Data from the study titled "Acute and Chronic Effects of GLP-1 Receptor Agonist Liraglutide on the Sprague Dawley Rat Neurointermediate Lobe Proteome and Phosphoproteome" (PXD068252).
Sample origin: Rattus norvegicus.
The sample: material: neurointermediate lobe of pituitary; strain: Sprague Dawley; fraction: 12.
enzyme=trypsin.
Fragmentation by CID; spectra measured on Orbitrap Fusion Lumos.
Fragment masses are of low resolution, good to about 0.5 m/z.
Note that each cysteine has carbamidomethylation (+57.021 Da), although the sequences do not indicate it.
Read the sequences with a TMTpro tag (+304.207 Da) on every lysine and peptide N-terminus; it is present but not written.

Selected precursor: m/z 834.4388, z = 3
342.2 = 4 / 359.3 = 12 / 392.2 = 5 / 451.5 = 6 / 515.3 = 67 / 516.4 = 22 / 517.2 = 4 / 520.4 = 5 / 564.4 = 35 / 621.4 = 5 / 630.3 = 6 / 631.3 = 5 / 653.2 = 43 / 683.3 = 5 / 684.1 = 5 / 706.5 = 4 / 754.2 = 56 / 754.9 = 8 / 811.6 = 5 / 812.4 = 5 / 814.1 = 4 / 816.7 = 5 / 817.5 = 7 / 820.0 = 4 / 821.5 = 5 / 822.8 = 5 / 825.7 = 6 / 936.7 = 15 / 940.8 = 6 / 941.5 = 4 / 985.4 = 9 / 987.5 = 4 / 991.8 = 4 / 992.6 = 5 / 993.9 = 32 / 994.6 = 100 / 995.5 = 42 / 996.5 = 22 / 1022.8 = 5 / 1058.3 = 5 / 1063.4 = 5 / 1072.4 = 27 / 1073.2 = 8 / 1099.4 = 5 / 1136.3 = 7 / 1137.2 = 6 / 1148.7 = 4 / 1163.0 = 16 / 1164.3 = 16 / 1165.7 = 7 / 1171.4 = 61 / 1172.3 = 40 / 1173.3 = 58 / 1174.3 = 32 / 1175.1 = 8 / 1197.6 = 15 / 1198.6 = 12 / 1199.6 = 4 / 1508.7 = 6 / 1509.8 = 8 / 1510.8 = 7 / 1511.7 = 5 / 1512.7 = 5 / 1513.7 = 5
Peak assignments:
359.3: y3 +PSR
515.3: y5 +GV
630.3: y6 +D
653.2: y9 2+ +LKE
754.2: y11 2+ +SD
811.6: y12 2+ +D
991.8: y16 2+
392.2: b1 +S
520.4: b2 +Q
621.4: b3 +T
1197.6: b9
936.7: b12 2+ +LKE
993.9: b13 2+ +D
1022.8: b14 2+ +G
1072.4: b15 2+ +V
1164.3: b17 2+ +PS
342.2: y3-NH3
985.4: b13-H2O 2+
516.4: y5 isotope
1198.6: b9 isotope
What it could be:
1. SQTSTADSDLKEDGVPSR: 0.99
Mods: only the fixed ones
Elemental formula: C91[13C]14H175N25[15N]4O40
Error: +1.7 ppm
Cleavages seen: 11 of 17
Species: Rattus norvegicus
Measured neutral mass: 2500.295 Da
Stretches of unproven order: S4-A6, S8-D9, L10-E12, P16-S17